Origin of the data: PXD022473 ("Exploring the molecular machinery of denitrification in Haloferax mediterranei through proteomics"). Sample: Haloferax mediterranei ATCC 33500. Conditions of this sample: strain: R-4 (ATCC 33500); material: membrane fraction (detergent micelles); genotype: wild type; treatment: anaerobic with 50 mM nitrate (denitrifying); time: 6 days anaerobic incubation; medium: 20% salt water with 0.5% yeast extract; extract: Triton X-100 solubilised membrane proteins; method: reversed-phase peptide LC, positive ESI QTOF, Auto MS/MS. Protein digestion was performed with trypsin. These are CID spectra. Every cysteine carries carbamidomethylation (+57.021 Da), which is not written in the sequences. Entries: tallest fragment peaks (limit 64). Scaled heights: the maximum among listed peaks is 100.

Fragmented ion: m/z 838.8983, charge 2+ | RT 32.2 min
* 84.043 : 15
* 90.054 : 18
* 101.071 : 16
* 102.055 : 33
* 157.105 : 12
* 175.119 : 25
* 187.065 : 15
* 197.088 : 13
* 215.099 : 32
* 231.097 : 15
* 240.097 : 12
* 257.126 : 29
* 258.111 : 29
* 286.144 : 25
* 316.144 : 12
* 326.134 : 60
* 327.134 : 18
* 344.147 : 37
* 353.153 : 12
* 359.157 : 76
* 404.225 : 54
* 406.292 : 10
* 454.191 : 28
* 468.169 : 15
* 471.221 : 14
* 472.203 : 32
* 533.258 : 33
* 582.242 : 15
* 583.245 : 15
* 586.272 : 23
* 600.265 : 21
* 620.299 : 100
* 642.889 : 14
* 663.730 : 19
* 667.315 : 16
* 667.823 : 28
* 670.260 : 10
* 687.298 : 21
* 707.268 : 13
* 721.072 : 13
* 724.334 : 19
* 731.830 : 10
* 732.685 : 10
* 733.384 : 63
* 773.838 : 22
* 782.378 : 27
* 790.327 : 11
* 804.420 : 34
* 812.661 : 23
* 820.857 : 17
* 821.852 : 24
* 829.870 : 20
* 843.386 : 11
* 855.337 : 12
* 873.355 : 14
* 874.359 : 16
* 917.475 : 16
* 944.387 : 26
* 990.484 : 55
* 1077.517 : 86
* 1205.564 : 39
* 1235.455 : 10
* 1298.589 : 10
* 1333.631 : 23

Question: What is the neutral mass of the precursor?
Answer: 1675.782 Da, obtained as 2 × (m/z − 1.00728).

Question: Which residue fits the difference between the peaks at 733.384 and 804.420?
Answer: Gap 71.036: alanine (A), residue mass 71.037.

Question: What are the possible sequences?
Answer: (ac)-ATEQQSGEALSETQR, probability 90%

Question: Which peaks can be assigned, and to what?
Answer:
m/z 175.119: y1
m/z 404.225: y3
m/z 533.258: y4
m/z 620.299: y5
m/z 733.384: y6
m/z 804.420: y7
m/z 990.484: y9
m/z 1077.517: y10
m/z 1205.564: y11
m/z 1333.631: y12
m/z 667.315: y12^2+
m/z 731.830: y13^2+
m/z 782.378: y14^2+
m/z 215.099: b2
m/z 344.147: b3
m/z 472.203: b4
m/z 600.265: b5
m/z 687.298: b6
m/z 873.355: b8
m/z 944.387: b9
m/z 773.838: y14-NH3^2+
m/z 326.134: b3-H2O
m/z 454.191: b4-H2O
m/z 582.242: b5-H2O
m/z 583.245: b5-NH3
m/z 670.260: b6-NH3
m/z 855.337: b8-H2O
m/z 316.144: a3
m/z 829.870: prec-H2O^2+
m/z 231.097: int TE
m/z 257.126: int QQ
m/z 359.157: int TEQ
m/z 84.043: imm(E-H2O)
m/z 101.071: imm(Q)
m/z 102.055: imm(E)
m/z 874.359: b8 isotope

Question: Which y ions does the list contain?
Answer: y1, y3, y4, y5, y6, y7, y9, y10, y11, y12, y13 and y14.

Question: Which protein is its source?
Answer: ABC transporter permease protein (malFG-5, I3R825), residues 2 to 16.

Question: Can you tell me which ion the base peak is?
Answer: The ion observed at m/z 620.299 is y5. It represents the last 5 residues (SETQR), charge 1+.